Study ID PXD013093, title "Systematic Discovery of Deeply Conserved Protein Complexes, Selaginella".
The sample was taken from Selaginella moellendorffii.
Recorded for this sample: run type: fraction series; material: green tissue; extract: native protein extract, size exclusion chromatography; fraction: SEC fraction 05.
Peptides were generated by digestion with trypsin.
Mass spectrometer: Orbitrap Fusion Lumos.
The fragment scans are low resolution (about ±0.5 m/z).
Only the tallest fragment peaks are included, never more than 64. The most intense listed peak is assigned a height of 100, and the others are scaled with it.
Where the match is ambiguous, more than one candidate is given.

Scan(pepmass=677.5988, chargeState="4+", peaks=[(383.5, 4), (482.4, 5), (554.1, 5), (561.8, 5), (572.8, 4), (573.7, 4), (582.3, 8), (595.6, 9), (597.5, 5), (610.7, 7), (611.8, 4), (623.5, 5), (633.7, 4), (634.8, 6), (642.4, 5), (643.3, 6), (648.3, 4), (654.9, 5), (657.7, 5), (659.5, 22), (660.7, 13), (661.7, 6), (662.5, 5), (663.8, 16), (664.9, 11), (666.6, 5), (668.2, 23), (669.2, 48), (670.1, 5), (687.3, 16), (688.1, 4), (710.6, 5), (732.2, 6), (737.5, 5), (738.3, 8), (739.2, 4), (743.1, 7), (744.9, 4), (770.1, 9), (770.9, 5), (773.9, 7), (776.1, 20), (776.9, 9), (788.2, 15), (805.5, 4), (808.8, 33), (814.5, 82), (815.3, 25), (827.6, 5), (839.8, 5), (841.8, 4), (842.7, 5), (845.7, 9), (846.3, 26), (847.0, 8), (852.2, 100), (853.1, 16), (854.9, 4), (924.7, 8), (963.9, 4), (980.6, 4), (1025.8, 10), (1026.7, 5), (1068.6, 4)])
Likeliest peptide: GPLDNWVTHLSDPLHTTIIDTFSK - near certain, 99%
Formula: C123H187N31O38; Error: +0.3 ppm; Bond coverage: 7 of 23; Observed mass: 2706.366 Da
Matched peaks:
482.4  y4
1025.8  y9
687.3  y12(2+)
788.2  y14(2+)
814.5  y21(3+)
852.2  y22(3+)
668.2  b12(2+)
595.6  b16(3+)
659.5  b12-H2O(2+)
1026.7  y9 M+1